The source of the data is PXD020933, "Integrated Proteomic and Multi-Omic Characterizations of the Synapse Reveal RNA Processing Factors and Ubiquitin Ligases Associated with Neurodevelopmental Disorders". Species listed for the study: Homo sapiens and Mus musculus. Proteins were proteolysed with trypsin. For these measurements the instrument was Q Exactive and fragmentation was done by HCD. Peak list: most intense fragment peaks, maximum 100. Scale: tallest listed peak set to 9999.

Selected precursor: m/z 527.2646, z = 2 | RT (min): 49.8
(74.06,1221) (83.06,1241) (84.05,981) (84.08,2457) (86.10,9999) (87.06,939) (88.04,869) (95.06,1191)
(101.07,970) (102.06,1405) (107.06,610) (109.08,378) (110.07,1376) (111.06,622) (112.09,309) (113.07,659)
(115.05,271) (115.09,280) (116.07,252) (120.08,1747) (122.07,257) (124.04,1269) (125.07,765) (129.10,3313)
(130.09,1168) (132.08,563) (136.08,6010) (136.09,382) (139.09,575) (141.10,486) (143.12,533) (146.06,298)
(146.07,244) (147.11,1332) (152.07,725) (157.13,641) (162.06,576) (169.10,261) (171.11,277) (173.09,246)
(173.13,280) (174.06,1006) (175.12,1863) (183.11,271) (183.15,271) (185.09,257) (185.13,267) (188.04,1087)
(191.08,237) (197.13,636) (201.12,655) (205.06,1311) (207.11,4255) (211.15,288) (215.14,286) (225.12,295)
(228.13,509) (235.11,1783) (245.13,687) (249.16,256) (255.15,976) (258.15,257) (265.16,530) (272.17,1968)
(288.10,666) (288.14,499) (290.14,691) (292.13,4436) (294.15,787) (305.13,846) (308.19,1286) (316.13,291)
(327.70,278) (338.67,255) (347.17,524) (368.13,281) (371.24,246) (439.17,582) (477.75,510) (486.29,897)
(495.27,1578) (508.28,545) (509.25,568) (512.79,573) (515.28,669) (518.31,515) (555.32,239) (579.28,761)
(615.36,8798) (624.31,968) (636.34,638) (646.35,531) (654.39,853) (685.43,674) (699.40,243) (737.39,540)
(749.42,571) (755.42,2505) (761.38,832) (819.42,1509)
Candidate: AYGM[Oxidation]PFVPR (confidence 0.99)
Explained intensity: 39% | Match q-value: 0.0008 | Protein's organism: Mus musculus | Precursor neutral mass: 1052.515 Da
Annotated peaks: 615.36 is y5+, 136.08 is Imm-Y, 292.13 is b3+, 207.11 is a2+, 755.42 is y7-CH4SO+, 272.17 is y2+, 175.12 is y1+, 235.11 is b2+, 120.08 is Imm-F, 495.27 is p-CH4SO++, 819.42 is y7+, 308.19 is y5++, 255.15 is y2-NH3+, 439.17 is b4+, 518.31 is y4+, 112.09 is Imm-R-NH3, 368.13 is int(YGM[Oxidation]), 371.24 is y3+